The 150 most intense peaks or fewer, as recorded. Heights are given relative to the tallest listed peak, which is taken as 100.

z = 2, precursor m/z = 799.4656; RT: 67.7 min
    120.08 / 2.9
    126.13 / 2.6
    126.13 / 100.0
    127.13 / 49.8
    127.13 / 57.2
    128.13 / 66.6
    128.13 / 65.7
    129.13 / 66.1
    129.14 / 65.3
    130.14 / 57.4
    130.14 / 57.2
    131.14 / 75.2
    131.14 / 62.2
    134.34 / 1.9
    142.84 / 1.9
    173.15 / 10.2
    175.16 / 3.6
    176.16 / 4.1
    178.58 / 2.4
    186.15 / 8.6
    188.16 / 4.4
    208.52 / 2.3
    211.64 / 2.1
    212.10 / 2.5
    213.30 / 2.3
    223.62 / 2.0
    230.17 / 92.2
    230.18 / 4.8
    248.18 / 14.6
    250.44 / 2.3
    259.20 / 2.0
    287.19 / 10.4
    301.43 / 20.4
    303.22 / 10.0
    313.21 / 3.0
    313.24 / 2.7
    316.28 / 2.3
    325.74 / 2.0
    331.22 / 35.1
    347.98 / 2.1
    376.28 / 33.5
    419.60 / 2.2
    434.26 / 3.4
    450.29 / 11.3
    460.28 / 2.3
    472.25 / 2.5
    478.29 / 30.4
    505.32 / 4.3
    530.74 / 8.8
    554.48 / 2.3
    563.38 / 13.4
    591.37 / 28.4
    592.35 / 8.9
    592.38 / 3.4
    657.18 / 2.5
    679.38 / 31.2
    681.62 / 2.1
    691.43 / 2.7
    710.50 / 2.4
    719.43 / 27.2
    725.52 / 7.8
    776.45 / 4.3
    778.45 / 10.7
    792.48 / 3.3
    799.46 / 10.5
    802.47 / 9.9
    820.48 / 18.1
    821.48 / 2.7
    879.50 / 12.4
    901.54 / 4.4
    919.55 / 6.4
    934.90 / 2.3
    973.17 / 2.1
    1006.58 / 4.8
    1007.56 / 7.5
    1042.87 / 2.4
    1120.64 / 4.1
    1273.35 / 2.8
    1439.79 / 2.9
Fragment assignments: 376.28 -> y1 +K(tmt) | 505.32 -> y2 +E | 592.35 -> y3 +S | 679.38 -> y4 +S | 778.45 -> y5 +V | 879.50 -> y6 +T | 1007.56 -> y7 +Q | 1120.64 -> y8 +L | 331.22 -> b1 +(tmt)-T | 478.29 -> b2 +F | 591.37 -> b3 +L | 719.43 -> b4 +Q | 820.48 -> b5 +T | 919.55 -> b6 +V | 1006.58 -> b7 +S | 460.28 -> b2-H2O | 802.47 -> b5-H2O | 901.54 -> b6-H2O | 303.22 -> a1 | 450.29 -> a2 | 563.38 -> a3 | 691.43 -> a4 | 792.48 -> a5 | 799.46 -> p++ | 120.08 -> imm. F | 230.17 -> tag ion | 126.13 -> reporter | 126.13 -> reporter | 127.13 -> reporter | 127.13 -> reporter | 128.13 -> reporter | 128.13 -> reporter | 129.13 -> reporter | 129.14 -> reporter | 130.14 -> reporter | 130.14 -> reporter | 131.14 -> reporter | 131.14 -> reporter | 592.38 -> b3 isotope | 821.48 -> b5 isotope
Sequences that fit:
1) (tmt)-TFLQTVSSEK(tmt) | confident, 99%
Modifications: a TMT 6/10/11-plex tag on the N-terminus and a TMT 6/10/11-plex tag on K10; Chemical formula: C66[13C]8H122N14[15N]2O22; Precursor mass error: +2.4 ppm; Backbone bonds with an ion: 9 of 9; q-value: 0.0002; Organism: Mus musculus; Residues the ladder does not order: none

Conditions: The sample was taken from Mus musculus. Conditions of this sample: run type: fraction series; material: hippocampus; time: 12 months of age; extract: RIPA-insoluble fraction (8 M urea, 2% SDS); tmt mix: wild type and N40K transgenic; fraction: 25. Enzyme: trypsin. MS/MS on Q Exactive HF, fragmentation by HCD.